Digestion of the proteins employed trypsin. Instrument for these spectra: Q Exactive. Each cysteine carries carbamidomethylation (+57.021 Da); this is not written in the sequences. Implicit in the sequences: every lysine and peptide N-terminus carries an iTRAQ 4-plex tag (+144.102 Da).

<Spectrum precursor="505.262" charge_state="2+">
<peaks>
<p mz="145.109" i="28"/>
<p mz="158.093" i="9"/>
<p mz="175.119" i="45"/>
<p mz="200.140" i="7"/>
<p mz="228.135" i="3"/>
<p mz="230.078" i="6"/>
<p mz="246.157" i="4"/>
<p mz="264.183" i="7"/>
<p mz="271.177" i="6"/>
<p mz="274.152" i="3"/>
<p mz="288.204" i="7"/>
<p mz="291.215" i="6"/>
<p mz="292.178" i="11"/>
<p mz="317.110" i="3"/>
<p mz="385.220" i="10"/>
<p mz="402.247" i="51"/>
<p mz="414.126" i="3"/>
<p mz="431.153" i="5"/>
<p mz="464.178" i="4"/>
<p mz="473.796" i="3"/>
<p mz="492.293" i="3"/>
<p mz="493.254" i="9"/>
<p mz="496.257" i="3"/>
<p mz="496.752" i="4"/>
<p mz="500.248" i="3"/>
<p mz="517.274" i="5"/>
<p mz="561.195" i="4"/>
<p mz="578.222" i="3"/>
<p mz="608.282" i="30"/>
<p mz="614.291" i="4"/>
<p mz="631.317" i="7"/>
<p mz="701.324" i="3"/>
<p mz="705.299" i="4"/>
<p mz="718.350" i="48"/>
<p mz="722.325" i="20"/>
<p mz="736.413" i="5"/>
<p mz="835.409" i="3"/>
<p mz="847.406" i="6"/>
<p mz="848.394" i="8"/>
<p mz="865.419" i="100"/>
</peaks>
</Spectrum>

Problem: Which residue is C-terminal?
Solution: Arginine [R].

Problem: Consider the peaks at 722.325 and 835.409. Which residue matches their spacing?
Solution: The peaks are 113.084 apart, matching leucine or isoleucine (L/I) with residue mass 113.084.

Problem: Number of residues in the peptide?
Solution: The peptide has 7 residues.

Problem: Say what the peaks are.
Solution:
175.119 → y1
288.204 → y2
402.247 → y3
517.274 → y4
631.317 → y5
718.350 → y6
292.178 → b1
493.254 → b3
608.282 → b4
722.325 → b5
835.409 → b6
158.093 → y1-17
271.177 → y2-17
385.220 → y3-17
500.248 → y4-17
614.291 → y5-17
701.324 → y6-17
705.299 → b5-17
264.183 → a1
496.257 → p-18^2
496.752 → p-17^2
200.140 → internal NI-28
228.135 → internal NI
230.078 → internal ND
317.110 → internal SND
431.153 → internal SNDN
145.109 → tag ion

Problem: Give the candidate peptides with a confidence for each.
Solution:
1. FSNDNIR 0.99